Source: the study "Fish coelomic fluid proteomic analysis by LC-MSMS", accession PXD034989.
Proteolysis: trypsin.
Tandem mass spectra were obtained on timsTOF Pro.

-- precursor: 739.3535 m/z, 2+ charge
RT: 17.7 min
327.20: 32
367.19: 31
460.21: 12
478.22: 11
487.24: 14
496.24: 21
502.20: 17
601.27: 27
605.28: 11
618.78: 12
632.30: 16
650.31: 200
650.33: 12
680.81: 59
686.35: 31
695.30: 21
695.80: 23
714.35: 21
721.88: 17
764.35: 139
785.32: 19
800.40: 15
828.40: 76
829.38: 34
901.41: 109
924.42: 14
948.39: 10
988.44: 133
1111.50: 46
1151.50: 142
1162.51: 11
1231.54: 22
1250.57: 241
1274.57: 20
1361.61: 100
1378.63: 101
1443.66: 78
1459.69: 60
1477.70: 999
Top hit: VQVYSHNPGEYGK (almost certain)
Modifications: none
Monoisotopic mass: 1476.6997 Da
Bonds covered: 10 of 12
Protein: Beta-2-microglobulin (LOC116042080, A0A8C9ZE69)
Protein positions: 26-38
Precursor neutral mass: 1476.692 Da
Ion assignments: b3 327.20, y3 367.19, y4-H2O 478.22, y4 496.24, YSHN internal 502.20, y6-H2O 632.30, y6 650.31, y12-H2O²⁺ 680.81, a6 686.35, b6 714.35, y7 764.35, a7 800.40, b7 828.40, y8 901.41, y9 988.44, b10 1111.50, y10 1151.50, y11 1250.57, b11 1274.57, y12-NH3 1361.61, y12 1378.63, prec 1477.70